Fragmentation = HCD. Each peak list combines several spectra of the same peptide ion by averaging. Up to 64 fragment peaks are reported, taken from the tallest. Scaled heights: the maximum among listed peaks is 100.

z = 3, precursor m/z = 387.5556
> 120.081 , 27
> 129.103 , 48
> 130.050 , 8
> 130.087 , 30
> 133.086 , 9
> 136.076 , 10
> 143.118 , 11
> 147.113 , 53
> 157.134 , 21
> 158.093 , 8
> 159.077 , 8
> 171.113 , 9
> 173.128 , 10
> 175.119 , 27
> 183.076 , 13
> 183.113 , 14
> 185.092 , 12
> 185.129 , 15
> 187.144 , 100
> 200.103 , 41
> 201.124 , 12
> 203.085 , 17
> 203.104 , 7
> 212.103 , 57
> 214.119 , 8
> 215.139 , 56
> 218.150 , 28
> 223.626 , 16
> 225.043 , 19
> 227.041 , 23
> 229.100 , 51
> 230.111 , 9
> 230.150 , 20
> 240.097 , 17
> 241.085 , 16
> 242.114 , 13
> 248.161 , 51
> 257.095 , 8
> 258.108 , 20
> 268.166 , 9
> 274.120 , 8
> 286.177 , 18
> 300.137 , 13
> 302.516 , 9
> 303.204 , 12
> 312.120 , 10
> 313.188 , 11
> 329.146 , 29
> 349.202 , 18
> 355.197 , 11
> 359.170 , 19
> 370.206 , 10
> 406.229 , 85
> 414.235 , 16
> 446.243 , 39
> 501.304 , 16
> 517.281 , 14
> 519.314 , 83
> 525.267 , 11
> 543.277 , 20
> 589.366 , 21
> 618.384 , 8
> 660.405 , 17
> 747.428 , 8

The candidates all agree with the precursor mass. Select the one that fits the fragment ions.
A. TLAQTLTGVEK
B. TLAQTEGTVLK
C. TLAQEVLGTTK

Final answer: C, TLAQEVLGTTK. For the b and y ions, the match counts are 5 for A, 5 for B and 10 for C.

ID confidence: 99%
Peak labels: 129.103: y1-H2O | 130.087: y1-NH3 | 143.118: int LG-CO | 147.113: y1 | 157.134: int LA-CO | 159.077: int GT | 171.113: int LG | 185.092: int TT-H2O | 185.129: int LA | 187.144: a2 | 200.103: int AQ | 203.104: int TT | 215.139: b2 | 230.111: int QE-CO | 230.150: y2-H2O | 240.097: int QE-H2O | 248.161: y2 | 258.108: int QE | 268.166: b3-H2O | 286.177: b3 | 313.188: int LAQ | 329.146: int AQE | 406.229: y4 | 414.235: b4 | 501.304: y5-H2O | 519.314: y5 | 525.267: b5-H2O | 543.277: b5 | 618.384: y6 | 747.428: y7